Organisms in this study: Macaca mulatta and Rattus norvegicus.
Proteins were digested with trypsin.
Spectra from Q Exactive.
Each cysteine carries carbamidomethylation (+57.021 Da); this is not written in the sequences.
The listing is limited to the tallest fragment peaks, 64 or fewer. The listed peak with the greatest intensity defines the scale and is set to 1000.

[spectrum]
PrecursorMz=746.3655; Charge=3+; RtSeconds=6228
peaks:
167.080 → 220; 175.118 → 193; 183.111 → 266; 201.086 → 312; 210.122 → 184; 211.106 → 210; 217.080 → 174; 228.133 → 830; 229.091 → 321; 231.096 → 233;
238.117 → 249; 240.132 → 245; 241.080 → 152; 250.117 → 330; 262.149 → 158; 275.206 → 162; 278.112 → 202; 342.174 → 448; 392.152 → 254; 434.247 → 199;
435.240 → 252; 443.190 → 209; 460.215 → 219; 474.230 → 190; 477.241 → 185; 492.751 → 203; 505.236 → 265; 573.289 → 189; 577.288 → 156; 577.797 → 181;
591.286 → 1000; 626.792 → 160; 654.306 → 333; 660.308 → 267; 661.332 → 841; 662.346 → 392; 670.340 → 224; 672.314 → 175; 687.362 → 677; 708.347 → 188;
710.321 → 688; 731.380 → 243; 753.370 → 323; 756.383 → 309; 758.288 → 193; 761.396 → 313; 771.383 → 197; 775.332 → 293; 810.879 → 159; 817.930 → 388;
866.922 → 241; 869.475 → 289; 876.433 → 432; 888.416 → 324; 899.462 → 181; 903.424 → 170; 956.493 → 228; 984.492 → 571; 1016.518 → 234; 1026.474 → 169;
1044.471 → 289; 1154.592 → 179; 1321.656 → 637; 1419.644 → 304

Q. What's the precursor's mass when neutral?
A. The neutral mass is 2236.075 Da, from (m/z − 1.00728) × 3.

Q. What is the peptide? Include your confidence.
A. INNYLTVPAHKLDS(+79.97)PTMSR
Conf.: 99%

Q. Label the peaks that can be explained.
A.
| m/z | ion |
|---|---|
| 175.118 | y(1) |
| 210.122 | b(2)-H2O |
| 211.106 | b(2)-NH3 |
| 228.133 | b(2) |
| 229.091 | internal NN |
| 250.117 | internal NY-CO |
| 262.149 | y(2) |
| 278.112 | internal NY |
| 342.174 | b(3) |
| 392.152 | internal NNY |
| 434.247 | internal PAHK |
| 477.241 | a(4) |
| 505.236 | b(4) |
| 577.288 | y(10)-H3PO4++ |
| 591.286 | y(5) |
| 660.308 | y(6)-H3PO4 |
| 661.332 | y(12)-H3PO4++ |
| 710.321 | y(12)++ |
| 758.288 | y(6) |
| 761.396 | y(14)-H3PO4++ |
| 775.332 | y(7)-H3PO4 |
| 817.930 | y(15)-H3PO4++ |
| 866.922 | y(15)++ |
| 888.416 | y(8)-H3PO4 |
| 899.462 | y(16)-H3PO4++ |
| 956.493 | y(17)-H3PO4++ |
| 1016.518 | y(9)-H3PO4 |
| 1321.656 | y(12)-H3PO4 |
| 1419.644 | y(12) |

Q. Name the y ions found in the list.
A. y1, y2, y5, y6, y12 and y15.

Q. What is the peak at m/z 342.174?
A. m/z 342.174 is identified as b(3), representing the first 3 residues (INN), charge 1+.